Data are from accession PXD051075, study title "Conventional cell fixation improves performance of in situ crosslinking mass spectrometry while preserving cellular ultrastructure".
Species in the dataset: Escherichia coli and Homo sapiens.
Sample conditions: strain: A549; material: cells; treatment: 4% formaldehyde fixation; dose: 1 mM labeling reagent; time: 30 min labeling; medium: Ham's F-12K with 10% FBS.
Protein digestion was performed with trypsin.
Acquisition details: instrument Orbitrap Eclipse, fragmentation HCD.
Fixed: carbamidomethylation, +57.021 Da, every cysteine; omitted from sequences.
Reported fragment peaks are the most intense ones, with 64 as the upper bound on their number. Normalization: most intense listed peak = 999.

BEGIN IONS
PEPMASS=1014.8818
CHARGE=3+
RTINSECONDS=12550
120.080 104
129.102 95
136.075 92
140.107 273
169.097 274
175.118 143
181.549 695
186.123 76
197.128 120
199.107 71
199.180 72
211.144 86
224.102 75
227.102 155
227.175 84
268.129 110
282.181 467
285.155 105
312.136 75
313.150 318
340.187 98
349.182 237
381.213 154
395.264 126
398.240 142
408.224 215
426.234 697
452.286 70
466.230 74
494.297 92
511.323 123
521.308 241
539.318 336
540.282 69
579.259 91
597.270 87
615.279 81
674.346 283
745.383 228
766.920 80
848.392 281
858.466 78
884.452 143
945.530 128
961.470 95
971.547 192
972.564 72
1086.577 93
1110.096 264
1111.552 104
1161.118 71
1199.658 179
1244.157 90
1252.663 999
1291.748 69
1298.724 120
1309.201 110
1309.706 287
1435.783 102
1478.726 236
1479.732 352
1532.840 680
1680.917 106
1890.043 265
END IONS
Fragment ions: 175.118 (y(1) +R), 349.182 (y(3) +SS), 674.346 (y(6) +PLD), 745.383 (y(7) +A), 858.466 (y(8) +L), 971.547 (y(9) +L), 1086.577 (y(10) +D), 1199.658 (y(11) +L), 1298.724 (y(12) +V), 1435.783 (y(13) +H), 1532.840 (y(14) +P), 766.920 (y(14)++), 1890.043 (y(17) +PLF), 945.530 (y(17)++), 1110.096 (y(20)++ +PTM), 1252.663 (y(23)++ +PST), 1309.201 (y(24)++ +L), 313.150 (b(4)), 426.234 (b(5) +L), 539.318 (b(6) +L), 1244.157 (y(23)-NH3++), 224.102 (b(3)-H2O), 408.224 (b(5)-H2O), 521.308 (b(6)-H2O), 285.155 (a(4)), 398.240 (a(5)), 511.323 (a(6)), 169.097 (internal PA), 199.107 (internal TP), 199.180 (internal LL-CO), 211.144 (internal LP), 227.175 (internal LL), 282.181 (internal PAL), 395.264 (internal PALL), 540.282 (internal PTMPL), 615.279 (internal PSTPTM), 120.080 (Imm-F), 1309.706 (y(24)++ isotope)
Candidate peptides:
  GSPALLPSTPTMPLFPHVLDLLAPLDSSR | very high, 99%
Elemental formula: C139H224N34O40S; Monoisotopic mass: 3041.6260 Da; Error: -0.8 ppm; Neutral mass: 3041.624 Da